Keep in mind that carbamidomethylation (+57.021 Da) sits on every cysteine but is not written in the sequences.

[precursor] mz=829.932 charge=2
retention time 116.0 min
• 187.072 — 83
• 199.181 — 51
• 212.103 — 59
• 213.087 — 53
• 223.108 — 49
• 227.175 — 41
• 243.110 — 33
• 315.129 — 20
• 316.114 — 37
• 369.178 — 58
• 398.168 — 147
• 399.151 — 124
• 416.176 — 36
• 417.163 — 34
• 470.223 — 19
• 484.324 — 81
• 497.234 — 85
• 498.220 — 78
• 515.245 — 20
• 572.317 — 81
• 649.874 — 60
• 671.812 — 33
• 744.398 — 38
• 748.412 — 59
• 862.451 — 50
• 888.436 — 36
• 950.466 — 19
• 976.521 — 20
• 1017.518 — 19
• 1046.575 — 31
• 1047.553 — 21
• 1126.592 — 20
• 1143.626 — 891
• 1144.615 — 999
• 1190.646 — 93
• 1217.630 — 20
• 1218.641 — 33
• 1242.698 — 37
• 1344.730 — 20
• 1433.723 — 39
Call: GEQTVPALNLQNAFR as its M+1 isotope
Est. probability: 90%
Elemental formula: C72H116N22O23
Bonds covered: 7 of 14
Protein match: FACT complex subunit SPT16 (SUPT16H, Q9Y5B9)
Location: 609-623
Organism: Homo sapiens
Stretches of unproven order: G1-E2, A7-L8, L10-R15
Peaks accounted for:
187.072: b2
243.110: internal QN
315.129: b3
398.168: b4-H2O
399.151: b4-NH3
416.176: b4
497.234: b5-H2O
498.220: b5-NH3
515.245: b5
572.317: y10(2+)
748.412: y6
862.451: y7
1046.575: y9
1126.592: y10-NH3
1143.626: y10
1242.698: y11

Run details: Sample: Homo sapiens. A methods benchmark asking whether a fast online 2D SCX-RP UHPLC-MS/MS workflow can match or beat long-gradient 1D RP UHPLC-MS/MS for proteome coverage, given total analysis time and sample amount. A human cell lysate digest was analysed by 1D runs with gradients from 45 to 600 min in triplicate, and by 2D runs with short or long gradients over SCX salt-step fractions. Experimental condition: run type: fraction series; material: cell lysate tryptic digest; method: 2D SCX-RP UHPLC-MS/MS, long gradients; fraction: SCX 20 mM salt step. The fragments were produced by HCD.